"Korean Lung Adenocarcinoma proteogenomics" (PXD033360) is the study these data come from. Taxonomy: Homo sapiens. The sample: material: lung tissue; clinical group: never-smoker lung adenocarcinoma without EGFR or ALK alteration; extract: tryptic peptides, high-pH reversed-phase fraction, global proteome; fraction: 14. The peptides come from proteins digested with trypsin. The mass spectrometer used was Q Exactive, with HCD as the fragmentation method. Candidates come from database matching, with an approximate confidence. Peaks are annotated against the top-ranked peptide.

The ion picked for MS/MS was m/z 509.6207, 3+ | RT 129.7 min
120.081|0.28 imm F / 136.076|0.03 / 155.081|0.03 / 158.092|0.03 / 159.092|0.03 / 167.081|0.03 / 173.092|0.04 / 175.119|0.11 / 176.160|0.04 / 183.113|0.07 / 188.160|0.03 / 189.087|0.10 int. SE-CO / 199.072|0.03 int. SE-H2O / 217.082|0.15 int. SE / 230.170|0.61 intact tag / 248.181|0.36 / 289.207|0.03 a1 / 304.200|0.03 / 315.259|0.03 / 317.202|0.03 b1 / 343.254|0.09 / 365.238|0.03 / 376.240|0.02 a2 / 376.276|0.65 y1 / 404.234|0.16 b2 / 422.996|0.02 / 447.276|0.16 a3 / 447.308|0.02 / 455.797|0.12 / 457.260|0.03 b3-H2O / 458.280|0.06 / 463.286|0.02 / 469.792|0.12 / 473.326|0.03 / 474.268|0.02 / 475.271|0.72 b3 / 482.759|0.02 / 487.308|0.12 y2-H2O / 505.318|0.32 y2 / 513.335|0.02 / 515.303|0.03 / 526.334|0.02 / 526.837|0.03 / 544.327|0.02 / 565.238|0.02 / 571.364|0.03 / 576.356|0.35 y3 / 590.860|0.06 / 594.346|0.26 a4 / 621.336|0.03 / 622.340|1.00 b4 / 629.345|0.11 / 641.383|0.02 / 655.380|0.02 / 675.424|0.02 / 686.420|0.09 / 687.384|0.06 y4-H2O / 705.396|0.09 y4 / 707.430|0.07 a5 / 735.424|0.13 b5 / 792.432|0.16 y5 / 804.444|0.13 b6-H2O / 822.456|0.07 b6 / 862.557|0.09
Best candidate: (tmt)-SSAFISEAEK(tmt), probability 99%
Monoisotopic mass: 1525.8394 Da; Share of listed intensity explained: 74%; Bonds covered: 9 of 9; Protein: Fer-1-like protein 6 (FER1L6, Q2WGJ9); Organism: Homo sapiens; Observed mass: 1525.840 Da; Order taken from the database: none